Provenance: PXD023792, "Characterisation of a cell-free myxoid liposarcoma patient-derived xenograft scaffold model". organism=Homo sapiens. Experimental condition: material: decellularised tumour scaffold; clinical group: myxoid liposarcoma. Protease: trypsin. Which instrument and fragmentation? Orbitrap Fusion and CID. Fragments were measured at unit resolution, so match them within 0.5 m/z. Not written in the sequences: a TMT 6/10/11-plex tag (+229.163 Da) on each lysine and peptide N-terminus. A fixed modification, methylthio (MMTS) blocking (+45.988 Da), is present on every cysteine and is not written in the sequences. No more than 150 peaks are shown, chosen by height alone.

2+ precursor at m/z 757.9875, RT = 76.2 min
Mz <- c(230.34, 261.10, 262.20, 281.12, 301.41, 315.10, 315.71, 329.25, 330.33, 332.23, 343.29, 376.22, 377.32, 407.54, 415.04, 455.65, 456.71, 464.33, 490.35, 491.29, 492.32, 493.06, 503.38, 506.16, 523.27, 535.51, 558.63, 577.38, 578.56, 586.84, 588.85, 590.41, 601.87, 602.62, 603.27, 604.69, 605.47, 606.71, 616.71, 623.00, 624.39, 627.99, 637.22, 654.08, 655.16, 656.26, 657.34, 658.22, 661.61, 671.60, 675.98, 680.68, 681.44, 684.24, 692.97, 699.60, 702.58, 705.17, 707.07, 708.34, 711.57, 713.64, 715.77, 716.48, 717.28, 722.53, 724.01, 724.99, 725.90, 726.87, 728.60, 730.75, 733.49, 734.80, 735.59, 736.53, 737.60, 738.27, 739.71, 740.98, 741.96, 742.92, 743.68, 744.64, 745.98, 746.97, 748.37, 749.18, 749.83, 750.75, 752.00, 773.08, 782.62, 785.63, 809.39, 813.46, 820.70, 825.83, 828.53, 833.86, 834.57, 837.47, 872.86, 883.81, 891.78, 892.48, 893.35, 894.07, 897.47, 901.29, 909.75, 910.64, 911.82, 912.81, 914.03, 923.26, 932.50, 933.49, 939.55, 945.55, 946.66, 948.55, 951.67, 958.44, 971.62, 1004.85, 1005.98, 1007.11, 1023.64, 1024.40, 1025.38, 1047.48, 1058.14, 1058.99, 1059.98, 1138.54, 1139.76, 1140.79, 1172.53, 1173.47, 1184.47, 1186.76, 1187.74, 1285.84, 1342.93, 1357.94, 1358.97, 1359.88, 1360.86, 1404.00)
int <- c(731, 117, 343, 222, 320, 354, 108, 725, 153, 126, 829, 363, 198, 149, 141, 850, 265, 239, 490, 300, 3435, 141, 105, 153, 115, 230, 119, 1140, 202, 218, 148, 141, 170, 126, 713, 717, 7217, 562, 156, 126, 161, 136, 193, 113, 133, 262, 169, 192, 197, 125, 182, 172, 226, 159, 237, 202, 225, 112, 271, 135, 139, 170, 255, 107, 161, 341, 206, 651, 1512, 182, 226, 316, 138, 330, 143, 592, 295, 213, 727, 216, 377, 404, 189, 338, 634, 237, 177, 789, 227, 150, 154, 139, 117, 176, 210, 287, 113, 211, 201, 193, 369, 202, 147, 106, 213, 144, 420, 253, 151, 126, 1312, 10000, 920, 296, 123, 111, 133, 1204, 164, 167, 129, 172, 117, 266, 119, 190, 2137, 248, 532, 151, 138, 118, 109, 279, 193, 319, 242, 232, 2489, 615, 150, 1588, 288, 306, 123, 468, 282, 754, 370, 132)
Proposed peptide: VYIPPIINK (confidence 0.98)
Mods: only the fixed ones; Precursor error: -2.2 ppm; Bonds covered: 6 of 8; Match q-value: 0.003; Organism: Homo sapiens; Observed mass: 1513.960 Da
Fragment annotation: b1 = 329.25, y1 = 376.22, y6++ = 455.65, a2 = 464.33, y2 = 490.35, b2 = 492.32, a3 = 577.38, b3 = 605.47, b4 = 702.58, y6 = 910.64, y6 M+1 = 911.82, y7 = 1023.64, b8 = 1139.76, y8 = 1186.76, y8 M+1 = 1187.74